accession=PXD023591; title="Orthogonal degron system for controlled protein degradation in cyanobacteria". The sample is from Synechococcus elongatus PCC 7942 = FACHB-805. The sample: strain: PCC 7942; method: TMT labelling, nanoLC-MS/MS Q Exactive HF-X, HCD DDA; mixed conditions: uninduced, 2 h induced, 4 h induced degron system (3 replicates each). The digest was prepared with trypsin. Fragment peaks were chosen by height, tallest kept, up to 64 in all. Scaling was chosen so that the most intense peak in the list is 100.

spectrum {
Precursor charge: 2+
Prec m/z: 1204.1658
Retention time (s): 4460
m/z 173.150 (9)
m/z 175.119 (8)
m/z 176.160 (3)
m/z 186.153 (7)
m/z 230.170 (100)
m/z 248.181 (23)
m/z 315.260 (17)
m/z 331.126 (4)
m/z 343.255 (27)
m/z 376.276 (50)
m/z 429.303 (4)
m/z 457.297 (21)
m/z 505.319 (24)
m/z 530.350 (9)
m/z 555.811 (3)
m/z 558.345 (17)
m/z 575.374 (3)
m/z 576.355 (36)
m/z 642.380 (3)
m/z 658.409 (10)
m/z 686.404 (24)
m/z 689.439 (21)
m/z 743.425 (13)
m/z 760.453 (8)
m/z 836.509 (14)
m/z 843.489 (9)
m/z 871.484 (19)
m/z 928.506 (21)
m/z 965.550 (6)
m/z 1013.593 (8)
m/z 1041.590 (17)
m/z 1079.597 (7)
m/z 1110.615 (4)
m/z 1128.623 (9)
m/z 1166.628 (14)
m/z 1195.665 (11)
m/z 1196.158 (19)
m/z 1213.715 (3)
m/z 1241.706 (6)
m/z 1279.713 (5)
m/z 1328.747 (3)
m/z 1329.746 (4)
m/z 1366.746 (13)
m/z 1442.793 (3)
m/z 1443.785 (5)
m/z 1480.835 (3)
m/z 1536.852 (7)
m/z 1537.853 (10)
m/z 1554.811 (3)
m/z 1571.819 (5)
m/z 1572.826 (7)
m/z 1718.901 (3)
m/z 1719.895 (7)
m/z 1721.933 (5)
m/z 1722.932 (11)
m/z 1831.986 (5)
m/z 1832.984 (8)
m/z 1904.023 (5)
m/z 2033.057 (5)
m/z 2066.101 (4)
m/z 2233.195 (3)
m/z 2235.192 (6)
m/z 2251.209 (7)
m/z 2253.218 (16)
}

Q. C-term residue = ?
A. Residue: lysine (K).

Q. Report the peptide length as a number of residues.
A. Residues: 18.

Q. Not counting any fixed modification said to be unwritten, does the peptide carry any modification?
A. Yes. To report: a TMT 6/10/11-plex tag on the N-terminus and a TMT 6/10/11-plex tag on K18.

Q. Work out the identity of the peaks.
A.
376.28 y1
505.32 y2
576.36 y3
689.44 y4
836.51 y5
965.55 y6
1079.60 y7
1166.63 y8
1279.71 y9
1366.75 y10
1536.85 y12
1721.93 y14
343.26 b1
457.30 b2
558.35 b3
686.40 b4
743.43 b5
871.48 b6
928.51 b7
1041.59 b8
1128.62 b9
1241.71 b10
1328.75 b11
1442.79 b12
1571.82 b13
1718.90 b14
1831.99 b15
1110.62 b9-H2O
1554.81 b13-NH3
315.26 a1
429.30 a2
530.35 a3
658.41 a4
843.49 a6
1013.59 a8
1213.72 a10
331.13 int. SNE
230.17 tag ion
1329.75 b11 M+1
1443.79 b12 M+1
1537.85 y12 M+1
1572.83 b13 M+1
1719.90 b14 M+1
1832.98 b15 M+1

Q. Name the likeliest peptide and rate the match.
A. [TMT6plex]-LNTQGQGISLSNEFLAEK[TMT6plex]
Estimated probability: 99%

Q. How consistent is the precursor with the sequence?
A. That is an error of +0.4 ppm, since the calculated m/z is 1204.1653.

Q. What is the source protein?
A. Nitrate/nitrite binding protein NrtA (nrtA, P38043), residues 145 to 162.